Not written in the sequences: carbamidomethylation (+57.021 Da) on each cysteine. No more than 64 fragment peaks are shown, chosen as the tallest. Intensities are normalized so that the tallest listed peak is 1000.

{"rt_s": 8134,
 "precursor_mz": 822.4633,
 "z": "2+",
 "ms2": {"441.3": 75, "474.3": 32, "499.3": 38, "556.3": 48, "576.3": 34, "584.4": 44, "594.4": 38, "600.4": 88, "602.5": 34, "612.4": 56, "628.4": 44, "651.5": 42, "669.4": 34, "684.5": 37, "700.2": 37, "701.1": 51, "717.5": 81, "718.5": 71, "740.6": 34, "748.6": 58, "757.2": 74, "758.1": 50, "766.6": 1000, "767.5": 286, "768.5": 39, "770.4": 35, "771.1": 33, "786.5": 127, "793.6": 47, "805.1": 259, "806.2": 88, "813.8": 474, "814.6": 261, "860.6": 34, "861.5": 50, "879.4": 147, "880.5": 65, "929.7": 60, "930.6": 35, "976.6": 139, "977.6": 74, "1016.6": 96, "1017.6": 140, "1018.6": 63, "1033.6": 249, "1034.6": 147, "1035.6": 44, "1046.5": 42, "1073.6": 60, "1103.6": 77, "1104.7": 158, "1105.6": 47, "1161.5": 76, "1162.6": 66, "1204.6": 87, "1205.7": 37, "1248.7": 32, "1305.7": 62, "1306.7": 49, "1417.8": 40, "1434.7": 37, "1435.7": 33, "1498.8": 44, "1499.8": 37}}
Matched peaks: y4 at 474.3, y5 at 602.5, y6 at 717.5, y8 at 929.7, y9 at 1016.6, y10 at 1103.6, b6 at 628.4, y5-H2O at 584.4, y14-NH3 at 1498.8, a6 at 600.4, parent-H2O++ at 813.8, y8 iso1 at 930.6, y14-NH3 iso1 at 1499.8
Rank 1: QVAELSSLVDQLTIK - probable
Mods: none
Formula: C72H126N18O25
Mass error: -1.3 ppm
Explained intensity: 19%
Cleavages seen: 6 of 14
Precursor neutral mass: 1642.912 Da

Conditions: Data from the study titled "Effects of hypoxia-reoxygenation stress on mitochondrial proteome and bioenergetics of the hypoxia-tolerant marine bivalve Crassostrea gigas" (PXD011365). The origin of the sample is Magallana gigas. Sample conditions: material: gill mitochondria; extract: phosphoprotein-enriched mitochondrial proteins. Enzymatic digestion was performed using trypsin. The data were collected using CID fragmentation. Low-resolution MS/MS; allow 0.5 m/z on fragment masses.